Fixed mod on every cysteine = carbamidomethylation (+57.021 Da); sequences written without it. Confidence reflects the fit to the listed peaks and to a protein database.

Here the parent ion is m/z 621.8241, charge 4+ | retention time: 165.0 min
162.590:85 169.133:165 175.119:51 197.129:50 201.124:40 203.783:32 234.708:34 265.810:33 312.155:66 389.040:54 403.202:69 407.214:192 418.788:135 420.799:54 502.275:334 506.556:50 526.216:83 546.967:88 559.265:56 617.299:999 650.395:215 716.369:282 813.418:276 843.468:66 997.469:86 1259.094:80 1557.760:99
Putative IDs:
#1 QALDDMLNILKDISTPVDVNNR - 90%
Mods: none; Elemental formula: C105H178N30O37S; Calculated monoisotopic mass: 2483.2690 Da; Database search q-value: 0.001; Observed mass: 2483.267 Da
Marked peaks: y1 +R at 175.119, y3 +NN at 403.202, y4 +V at 502.275, y5 +D at 617.299, y6 +V at 716.369, y7 +P at 813.418, y7^2 at 407.214, b5-NH3 at 526.216, b9-NH3 at 997.469, internal PV-CO at 169.133, internal PV at 197.129, internal IS at 201.124, internal PVD at 312.155

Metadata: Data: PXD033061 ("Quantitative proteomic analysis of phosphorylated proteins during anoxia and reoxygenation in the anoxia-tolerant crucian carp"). In terms of species, the sample is from Carassius carassius. Conditions of this sample: material: brain; extract: phosphopeptides (TiO2 enrichment). Peptides were produced with trypsin as the protease. Mass spectrometer used: Q Exactive.